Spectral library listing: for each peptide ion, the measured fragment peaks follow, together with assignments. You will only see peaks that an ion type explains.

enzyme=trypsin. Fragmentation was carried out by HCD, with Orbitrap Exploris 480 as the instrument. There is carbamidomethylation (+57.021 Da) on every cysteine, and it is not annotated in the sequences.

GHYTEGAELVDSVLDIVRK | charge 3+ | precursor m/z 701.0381
pk 159.113 0.078 (int. SV-CO)
pk 167.093 0.225 (a(2))
pk 185.165 0.106 (int. LV-CO)
pk 187.108 0.070 (int. SV)
pk 195.088 0.725 (b(2))
pk 201.087 0.046 (int. AE)
pk 201.124 0.066 (int. LD-CO)
pk 203.066 0.043 (int. DS)
pk 213.160 0.068 (int. LV)
pk 215.103 0.084 (int. VD)
pk 215.139 0.125 (int. EL-CO)
pk 229.119 0.037 (int. LD)
pk 243.134 0.060 (int. EL)
pk 258.109 0.071 (int. EGA)
pk 265.118 0.039 (int. YT)
pk 284.124 0.123 (int. VDS-H2O)
pk 286.187 0.038 (y(2)-NH3)
pk 288.119 0.040 (int. TEG)
pk 302.135 0.064 (int. VDS)
pk 303.214 0.080 (y(2))
pk 328.187 0.103 (int. LVD)
pk 340.140 0.040 (b(3)-H2O)
pk 358.151 0.265 (b(3))
pk 371.192 0.037 (int. GAEL)
pk 372.242 0.090 (y(6) 2+)
pk 423.175 0.088 (b(8) 2+)
pk 459.199 0.085 (b(4))
pk 465.292 0.040 (y(8) 2+)
pk 479.717 0.076 (b(9) 2+)
pk 515.367 0.390 (y(4))
pk 529.254 0.038 (b(10) 2+)
pk 570.231 0.053 (b(5)-H2O)
pk 588.241 0.107 (b(5))
pk 613.367 0.037 (y(5)-NH3)
pk 630.394 0.560 (y(5))
pk 645.263 0.092 (b(6))
pk 688.305 0.049 (a(7))
pk 698.287 0.052 (b(7)-H2O)
pk 716.299 0.326 (b(7))
pk 743.477 0.810 (y(6))
pk 817.347 0.084 (a(8))
pk 827.331 0.109 (b(8)-H2O)
pk 842.545 0.233 (y(7))
pk 845.342 1.000 (b(8))
pk 929.577 0.464 (y(8))
pk 930.433 0.074 (a(9))
pk 940.415 0.078 (b(9)-H2O)
pk 958.427 0.521 (b(9))
pk 1026.596 0.084 (y(9)-H2O)
pk 1027.587 0.086 (y(9)-NH3)
pk 1044.604 0.935 (y(9))
pk 1057.493 0.083 (b(10))
pk 1125.667 0.038 (y(10)-H2O)
pk 1143.675 0.338 (y(10))
pk 1172.517 0.054 (b(11))
pk 1241.537 0.085 (b(12)-H2O)
pk 1256.759 0.123 (y(11))
pk 1259.552 0.053 (b(12))
pk 1385.796 0.059 (y(12))
pk 1513.858 0.035 (y(14))
Chance of being right: 0.99